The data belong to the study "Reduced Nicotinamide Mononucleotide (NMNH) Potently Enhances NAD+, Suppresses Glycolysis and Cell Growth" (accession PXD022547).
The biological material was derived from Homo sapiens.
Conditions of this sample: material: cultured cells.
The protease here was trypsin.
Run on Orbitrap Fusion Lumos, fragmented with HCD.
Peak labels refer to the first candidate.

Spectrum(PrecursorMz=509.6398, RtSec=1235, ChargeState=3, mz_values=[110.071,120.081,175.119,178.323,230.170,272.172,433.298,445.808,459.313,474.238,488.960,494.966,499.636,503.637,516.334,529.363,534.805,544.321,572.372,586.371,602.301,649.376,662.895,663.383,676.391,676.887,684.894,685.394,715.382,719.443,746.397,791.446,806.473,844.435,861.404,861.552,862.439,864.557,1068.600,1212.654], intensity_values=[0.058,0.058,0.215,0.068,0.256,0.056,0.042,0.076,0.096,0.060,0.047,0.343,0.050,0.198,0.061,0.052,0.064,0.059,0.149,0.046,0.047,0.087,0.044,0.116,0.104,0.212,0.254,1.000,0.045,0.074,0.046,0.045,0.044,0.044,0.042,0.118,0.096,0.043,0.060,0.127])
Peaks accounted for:
120.081 immonium F
175.119 y1
230.170 tag ion
459.313 b2
503.637 precursor-H2O+++
516.334 b3
534.805 y8++
572.372 y3-NH3
719.443 y4-NH3
791.446 b6
806.473 y5-NH3
1068.600 y8
What it could be:
- TK[TMT6plex]GTSSFGK[TMT6plex]R (moderate)